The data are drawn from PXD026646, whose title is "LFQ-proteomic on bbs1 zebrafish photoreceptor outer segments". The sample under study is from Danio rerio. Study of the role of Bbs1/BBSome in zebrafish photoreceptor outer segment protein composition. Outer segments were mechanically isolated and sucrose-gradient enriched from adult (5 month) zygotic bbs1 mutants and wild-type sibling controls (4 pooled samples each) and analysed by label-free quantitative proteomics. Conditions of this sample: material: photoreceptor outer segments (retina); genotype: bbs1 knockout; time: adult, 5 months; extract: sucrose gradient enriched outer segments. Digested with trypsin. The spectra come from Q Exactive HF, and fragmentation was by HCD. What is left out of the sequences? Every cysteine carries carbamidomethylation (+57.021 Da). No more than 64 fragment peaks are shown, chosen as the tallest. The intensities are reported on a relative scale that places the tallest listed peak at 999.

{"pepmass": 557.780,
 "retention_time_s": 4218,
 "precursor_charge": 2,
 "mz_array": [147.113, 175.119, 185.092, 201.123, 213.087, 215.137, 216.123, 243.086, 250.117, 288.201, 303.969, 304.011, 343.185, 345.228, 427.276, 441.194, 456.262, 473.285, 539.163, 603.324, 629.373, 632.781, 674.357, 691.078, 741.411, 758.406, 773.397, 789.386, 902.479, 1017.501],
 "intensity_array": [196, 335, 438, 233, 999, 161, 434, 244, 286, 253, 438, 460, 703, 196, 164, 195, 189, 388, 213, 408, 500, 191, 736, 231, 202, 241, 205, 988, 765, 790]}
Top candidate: PDIDAWELR (moderate, 70%) or PDLDAWELR (very weak, 30%)
The I/L forms fit the peaks equally well.
Measured neutral mass: 1113.545 Da
Marked peaks for the first candidate:
m/z 175.119: y1
m/z 185.092: a2
m/z 213.087: b2
m/z 288.201: y2
m/z 441.194: b4
m/z 603.324: y4
m/z 674.357: y5
m/z 789.386: y6
m/z 902.479: y7
m/z 1017.501: y8